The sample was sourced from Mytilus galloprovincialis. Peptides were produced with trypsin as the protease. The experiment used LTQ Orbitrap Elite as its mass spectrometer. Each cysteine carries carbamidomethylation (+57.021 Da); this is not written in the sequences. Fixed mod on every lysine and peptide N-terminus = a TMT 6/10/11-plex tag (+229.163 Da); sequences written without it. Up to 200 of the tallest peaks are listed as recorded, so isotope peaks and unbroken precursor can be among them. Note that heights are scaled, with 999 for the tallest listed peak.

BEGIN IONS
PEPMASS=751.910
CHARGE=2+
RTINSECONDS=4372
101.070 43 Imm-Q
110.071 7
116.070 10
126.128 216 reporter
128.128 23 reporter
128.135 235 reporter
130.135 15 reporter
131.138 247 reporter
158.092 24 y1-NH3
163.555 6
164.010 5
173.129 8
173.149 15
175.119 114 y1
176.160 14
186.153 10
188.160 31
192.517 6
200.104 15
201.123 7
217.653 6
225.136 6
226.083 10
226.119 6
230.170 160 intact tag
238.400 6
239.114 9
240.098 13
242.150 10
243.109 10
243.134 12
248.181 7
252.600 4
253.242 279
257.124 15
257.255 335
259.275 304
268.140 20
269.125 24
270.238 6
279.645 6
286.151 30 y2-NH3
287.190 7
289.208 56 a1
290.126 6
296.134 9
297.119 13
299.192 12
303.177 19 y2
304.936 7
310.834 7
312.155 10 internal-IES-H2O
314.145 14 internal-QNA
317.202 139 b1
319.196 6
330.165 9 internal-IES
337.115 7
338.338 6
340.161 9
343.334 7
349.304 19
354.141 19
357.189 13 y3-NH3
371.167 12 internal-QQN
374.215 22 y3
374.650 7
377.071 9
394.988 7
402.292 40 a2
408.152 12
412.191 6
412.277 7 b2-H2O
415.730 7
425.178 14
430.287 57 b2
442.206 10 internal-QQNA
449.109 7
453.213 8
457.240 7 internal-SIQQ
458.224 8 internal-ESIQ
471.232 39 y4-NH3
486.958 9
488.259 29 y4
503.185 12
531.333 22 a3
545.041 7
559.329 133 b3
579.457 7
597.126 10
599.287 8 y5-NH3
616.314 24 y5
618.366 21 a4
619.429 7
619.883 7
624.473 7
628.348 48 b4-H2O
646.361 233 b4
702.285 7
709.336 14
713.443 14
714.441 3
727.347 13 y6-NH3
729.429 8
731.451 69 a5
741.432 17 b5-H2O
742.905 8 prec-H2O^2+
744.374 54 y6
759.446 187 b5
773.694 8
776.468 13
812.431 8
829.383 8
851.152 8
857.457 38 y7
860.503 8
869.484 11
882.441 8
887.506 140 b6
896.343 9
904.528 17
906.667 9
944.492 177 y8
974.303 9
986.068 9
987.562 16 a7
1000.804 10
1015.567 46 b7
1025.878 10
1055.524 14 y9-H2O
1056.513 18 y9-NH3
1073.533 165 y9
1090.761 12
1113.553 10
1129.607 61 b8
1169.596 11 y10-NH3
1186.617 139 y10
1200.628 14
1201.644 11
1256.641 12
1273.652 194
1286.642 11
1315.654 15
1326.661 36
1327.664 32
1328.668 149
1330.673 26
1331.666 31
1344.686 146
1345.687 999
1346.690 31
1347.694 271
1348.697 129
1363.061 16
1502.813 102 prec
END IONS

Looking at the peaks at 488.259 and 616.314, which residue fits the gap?
Observed difference: 128.055. Matching residue: glutamine (Q). Residue mass: 128.059.

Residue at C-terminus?
R, that is, arginine.

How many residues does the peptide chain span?
The peptide is 11 residues long.

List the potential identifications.
SIESIQQNAQR
Confidence in the match: 0.99

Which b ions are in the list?
b1, b2, b3, b4, b5, b6, b7 and b8.

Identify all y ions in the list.
y1, y2, y3, y4, y5, y6, y7, y8, y9 and y10.

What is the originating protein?
60S ribosomal protein L13 (MGAL_10B004683, A0A8B6C827), residues 106 to 116.